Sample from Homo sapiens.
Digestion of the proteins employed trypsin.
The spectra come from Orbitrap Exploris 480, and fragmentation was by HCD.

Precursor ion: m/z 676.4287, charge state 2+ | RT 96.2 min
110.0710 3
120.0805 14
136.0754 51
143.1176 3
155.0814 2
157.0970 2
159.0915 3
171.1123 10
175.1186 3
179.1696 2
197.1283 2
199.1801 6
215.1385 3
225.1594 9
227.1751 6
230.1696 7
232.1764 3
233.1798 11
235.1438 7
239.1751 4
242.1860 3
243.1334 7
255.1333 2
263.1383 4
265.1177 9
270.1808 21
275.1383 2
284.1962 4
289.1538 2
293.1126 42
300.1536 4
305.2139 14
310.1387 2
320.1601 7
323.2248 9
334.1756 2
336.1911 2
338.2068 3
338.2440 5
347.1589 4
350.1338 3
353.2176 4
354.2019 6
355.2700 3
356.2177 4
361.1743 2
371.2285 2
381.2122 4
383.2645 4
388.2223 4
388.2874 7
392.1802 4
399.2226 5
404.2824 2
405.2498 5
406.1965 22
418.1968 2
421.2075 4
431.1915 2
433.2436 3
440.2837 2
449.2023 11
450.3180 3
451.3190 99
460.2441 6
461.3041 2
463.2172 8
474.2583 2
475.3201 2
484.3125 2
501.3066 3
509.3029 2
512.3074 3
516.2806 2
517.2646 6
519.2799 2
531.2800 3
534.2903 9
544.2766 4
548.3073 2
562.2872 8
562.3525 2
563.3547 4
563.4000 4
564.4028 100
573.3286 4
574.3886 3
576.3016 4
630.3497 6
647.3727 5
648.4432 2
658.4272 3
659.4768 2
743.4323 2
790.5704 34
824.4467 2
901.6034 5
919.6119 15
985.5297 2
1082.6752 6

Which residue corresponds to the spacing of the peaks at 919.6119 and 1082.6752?
They sit 163.0633 apart, and that matches tyrosine (Y) (residue mass 163.0633).

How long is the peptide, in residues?
Residues: 9.

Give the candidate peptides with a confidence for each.
LGVYELLLK(+304.21)
Conf.: high, 99%
Other candidates: -

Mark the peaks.
y2 564.4028
y1 451.3190
immonium Y 136.0754
int. YE 293.1126
y4 790.5704
int. YEL 406.1965
b3 270.1808
y5 919.6119
cleaved tag 305.2139
int. GVYE 449.2023
b2 171.1123
int. YE-CO 265.1177
a5 534.2903
b5 562.2872
int. VY-CO 235.1438
int. GVY 320.1601
int. EL 243.1334
y6 1082.6752
int. LL-CO 199.1801
int. LL 227.1751
a4 405.2498
y5-H2O 901.6034
int. VY 263.1383
b5-H2O 544.2766
int. VYE 392.1802
int. ELL 356.2177
int. ELL-H2O 338.2068
b4 433.2436
int. EL-CO 215.1385
a2 143.1176
a3 242.1860
int. YELL 519.2799
int. GV 157.0970
y3-H2O 659.4768